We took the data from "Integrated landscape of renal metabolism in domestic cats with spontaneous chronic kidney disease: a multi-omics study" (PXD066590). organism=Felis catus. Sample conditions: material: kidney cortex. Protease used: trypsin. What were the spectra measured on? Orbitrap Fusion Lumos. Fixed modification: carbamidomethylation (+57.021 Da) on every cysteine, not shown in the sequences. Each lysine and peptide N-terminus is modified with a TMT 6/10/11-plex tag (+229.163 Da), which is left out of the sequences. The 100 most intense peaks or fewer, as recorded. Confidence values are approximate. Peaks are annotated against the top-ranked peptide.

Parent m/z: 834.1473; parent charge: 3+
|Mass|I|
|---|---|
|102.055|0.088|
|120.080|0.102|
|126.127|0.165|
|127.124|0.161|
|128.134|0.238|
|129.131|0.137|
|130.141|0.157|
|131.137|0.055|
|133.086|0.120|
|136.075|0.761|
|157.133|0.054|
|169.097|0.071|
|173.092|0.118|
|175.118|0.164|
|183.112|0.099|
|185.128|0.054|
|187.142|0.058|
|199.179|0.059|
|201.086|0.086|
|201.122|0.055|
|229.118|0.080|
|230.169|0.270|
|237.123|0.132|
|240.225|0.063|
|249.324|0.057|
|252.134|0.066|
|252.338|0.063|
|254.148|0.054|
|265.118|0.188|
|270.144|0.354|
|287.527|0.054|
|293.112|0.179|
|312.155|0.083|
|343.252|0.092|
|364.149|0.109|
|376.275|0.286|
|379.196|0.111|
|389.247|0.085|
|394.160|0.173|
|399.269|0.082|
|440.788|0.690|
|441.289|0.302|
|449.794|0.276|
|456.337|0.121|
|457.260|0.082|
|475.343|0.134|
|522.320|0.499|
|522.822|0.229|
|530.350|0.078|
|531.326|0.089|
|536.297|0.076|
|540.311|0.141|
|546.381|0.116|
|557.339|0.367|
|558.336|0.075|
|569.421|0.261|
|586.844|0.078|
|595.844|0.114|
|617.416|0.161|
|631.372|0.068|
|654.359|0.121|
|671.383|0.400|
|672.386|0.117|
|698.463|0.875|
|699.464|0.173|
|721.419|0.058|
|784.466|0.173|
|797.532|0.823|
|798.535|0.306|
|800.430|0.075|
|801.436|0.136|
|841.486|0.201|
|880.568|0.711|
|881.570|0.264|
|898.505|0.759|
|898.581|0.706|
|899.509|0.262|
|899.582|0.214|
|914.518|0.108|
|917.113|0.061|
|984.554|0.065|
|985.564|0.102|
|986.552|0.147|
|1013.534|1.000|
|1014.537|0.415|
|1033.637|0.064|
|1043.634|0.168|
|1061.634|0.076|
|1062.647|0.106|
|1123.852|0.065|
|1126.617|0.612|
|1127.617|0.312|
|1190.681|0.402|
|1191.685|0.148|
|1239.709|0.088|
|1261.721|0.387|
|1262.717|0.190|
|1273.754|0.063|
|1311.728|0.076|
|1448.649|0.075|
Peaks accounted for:
- 102.055: Imm-E
- 126.127: reporter ion
- 127.124: reporter ion
- 128.134: reporter ion
- 129.131: reporter ion
- 130.141: reporter ion
- 131.137: reporter ion
- 136.075: Imm-Y
- 157.133: int AI-CO
- 169.097: int PA
- 173.092: int AT
- 175.118: y1+
- 183.112: int VT-H2O
- 185.128: int AI
- 201.086: int EA
- 201.122: int VT
- 229.118: int EV
- 230.169: intact tag
- 237.123: int TY-CO
- 252.134: int PAT-H2O
- 265.118: int TY
- 270.144: int PAT
- 293.112: int YE
- 343.252: b1+
- 364.149: int YEA
- 389.247: y3+
- 394.160: int TYE
- 456.337: b2+
- 540.311: y5-NH3+
- 557.339: y5+
- 569.421: b3+
- 654.359: y6-NH3+
- 671.383: y6+
- 672.386: y6+ isotope
- 698.463: b4+
- 699.464: b4+ isotope
- 784.466: y7+
- 797.532: b5+
- 798.535: b5+ isotope
- 841.486: y8+
- 880.568: b6-H2O+
- 881.570: b6-H2O+ isotope
- 898.505: y9+
- 898.581: b6+
- 899.509: y9+ isotope
- 899.582: b6+ isotope
- 1013.534: y10+
- 1014.537: y10+ isotope
- 1043.634: b7-H2O+
- 1061.634: b7+
- 1126.617: y11+
- 1127.617: y11+ isotope
- 1190.681: b8+
- 1191.685: b8+ isotope
- 1239.709: y12+
- 1261.721: b9+
- 1262.717: b9+ isotope
Peptide call: LLLEVTYEAILDGGINPATLR, probability 0.99
Modified residues: only the fixed ones
Chemical formula: C111[13C]4H191N26[15N]O34
Calculated mass: 2499.4151 Da
Error: +2.0 ppm
Explained intensity: 73%
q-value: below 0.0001
Protein's organism: Felis catus
Measured neutral mass: 2499.420 Da
Stretches of unproven order: P17-A18, T19-L20